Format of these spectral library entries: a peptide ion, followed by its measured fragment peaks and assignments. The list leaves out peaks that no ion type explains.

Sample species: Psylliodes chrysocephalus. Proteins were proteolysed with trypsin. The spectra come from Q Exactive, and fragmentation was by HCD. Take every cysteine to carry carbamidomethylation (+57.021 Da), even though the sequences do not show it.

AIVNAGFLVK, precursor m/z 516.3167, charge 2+
BEGIN PEAKS
72.0814, 26 imm V
84.0813, 4 imm K-NH3
86.0969, 87 imm L/I
120.0809, 33 imm F
129.1024, 9 y1-H2O
130.0867, 5 y1-NH3
147.1127, 16 y1
157.1335, 100 a2
185.1284, 59 b2
185.1645, 8 internal-IV-CO
213.1593, 6 internal-IV
214.1189, 7 internal-VN
246.1819, 6 y2
261.1597, 3 internal-FL
284.1966, 15 b3
285.1557, 3 internal-VNA
318.1813, 4 internal-GFL
359.2632, 6 y3
389.2206, 3 internal-AGFL
390.1758, 6 internal-NAGF
506.3368, 3 y4
563.3572, 9 y5
634.3926, 14 y6
731.4095, 5 y7-NH3
748.4340, 28 y7
847.5034, 32 y8
END PEAKS
Probability: 99%

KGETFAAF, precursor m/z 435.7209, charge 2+
BEGIN PEAKS
74.0605, 4 imm T
84.0450, 12 imm E-H2O
84.0813, 16 imm K-NH3
120.0810, 97 imm F
166.0862, 100 y1
219.1124, 3 y2-H2O
237.1231, 21 y2
315.1679, 3 b3
416.2135, 3 b4
563.2806, 7 b5
616.3090, 4 b6-H2O
634.3188, 12 b6
677.3569, 3 a7
705.3566, 6 b7
END PEAKS
Probability: 98%

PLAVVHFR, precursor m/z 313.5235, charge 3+
BEGIN PEAKS
70.0657, 100 imm P
72.0814, 27 imm V
86.0969, 52 imm L/I
110.0716, 21 imm H
120.0808, 9 imm F
143.1178, 19 internal-AV-CO
157.1335, 36 internal-LA-CO
171.1127, 11 internal-AV
171.1497, 4 internal-VV-CO
175.1188, 13 y1
183.1491, 23 a2
185.1284, 38 internal-LA
199.1440, 1 internal-VV
211.1442, 6 b2
230.1266, 22 y3++
237.1335, 2 internal-VH
279.6611, 17 y4++
282.1810, 12 b3
284.1980, 5 internal-LAV
305.1603, 1 y2-NH3
322.1872, 23 y2
329.1949, 13 y5++
353.2560, 5 a4
364.7134, 19 y6++
381.2498, 8 b4
421.2571, 7 y7++
442.2170, 2 y3-NH3
459.2463, 31 y3
558.3149, 28 y4
657.3837, 13 y5
728.4202, 8 y6
END PEAKS
Probability: 99%

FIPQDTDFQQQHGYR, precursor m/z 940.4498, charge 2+
BEGIN PEAKS
175.1187, 24 y1
233.1648, 83 a2
261.1600, 17 b2
338.1828, 10 y2
395.2034, 61 y3
532.2623, 58 y4
660.3220, 32 y5
688.8021, 8 y11-H2O++
752.8327, 30 y12-H2O++
788.3772, 35 y6
801.3610, 100 y13-H2O++
916.4383, 30 y7
1063.5061, 62 y8
1178.5314, 42 y9
1279.5822, 36 y10
1376.6000, 13 y11-H2O
END PEAKS
Probability: 90%